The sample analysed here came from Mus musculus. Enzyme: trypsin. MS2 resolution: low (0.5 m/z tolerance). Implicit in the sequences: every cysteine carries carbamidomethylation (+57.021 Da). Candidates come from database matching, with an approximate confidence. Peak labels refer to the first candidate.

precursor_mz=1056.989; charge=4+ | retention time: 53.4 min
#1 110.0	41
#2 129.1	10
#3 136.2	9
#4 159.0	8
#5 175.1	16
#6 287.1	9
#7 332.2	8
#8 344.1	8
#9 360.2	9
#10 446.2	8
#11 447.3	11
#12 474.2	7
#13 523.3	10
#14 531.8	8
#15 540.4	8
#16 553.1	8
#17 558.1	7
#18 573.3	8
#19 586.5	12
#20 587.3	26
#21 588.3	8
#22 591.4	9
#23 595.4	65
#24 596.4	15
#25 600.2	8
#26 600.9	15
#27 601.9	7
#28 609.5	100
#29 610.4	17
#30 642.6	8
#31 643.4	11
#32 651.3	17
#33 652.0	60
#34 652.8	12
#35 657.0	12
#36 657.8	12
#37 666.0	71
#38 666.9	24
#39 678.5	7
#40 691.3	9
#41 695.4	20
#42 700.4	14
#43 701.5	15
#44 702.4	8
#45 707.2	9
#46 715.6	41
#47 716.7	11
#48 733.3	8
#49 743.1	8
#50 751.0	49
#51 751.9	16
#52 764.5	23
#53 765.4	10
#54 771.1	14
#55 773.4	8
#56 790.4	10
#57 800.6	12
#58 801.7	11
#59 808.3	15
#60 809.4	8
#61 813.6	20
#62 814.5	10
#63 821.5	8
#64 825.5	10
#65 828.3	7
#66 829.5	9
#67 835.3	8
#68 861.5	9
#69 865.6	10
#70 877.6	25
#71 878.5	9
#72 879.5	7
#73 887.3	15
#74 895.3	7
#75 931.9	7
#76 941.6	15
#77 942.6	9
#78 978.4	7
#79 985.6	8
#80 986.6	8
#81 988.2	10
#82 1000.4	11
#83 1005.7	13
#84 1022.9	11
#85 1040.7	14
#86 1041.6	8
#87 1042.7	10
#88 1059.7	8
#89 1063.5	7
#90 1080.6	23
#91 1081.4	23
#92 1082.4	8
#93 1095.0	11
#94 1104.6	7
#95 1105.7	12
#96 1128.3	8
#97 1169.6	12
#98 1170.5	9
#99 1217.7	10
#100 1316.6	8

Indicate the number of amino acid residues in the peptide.
Its length is 39 residues.

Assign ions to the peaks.
110.0: Imm-H
175.1: y1
287.1: b3-H2O
360.2: y3
447.3: y4
553.1: y10²⁺
609.5: b12²⁺
651.3: y6
666.0: b13²⁺
695.4: b7
715.6: b14²⁺
751.0: b15²⁺
764.5: y7
765.4: y7 iso1
790.4: b8-H2O or y21³⁺
800.6: b16²⁺
861.5: y15²⁺
877.6: y8
878.5: y8 iso1
895.3: b9
1005.7: y9
1063.5: b11-NH3
1080.6: b11
1104.6: y10
1217.7: b12

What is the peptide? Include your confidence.
  CGSGPVHISGQHLVAVEEDAESEDEDEEDVKLLGM[+15.9949]SGKR: firm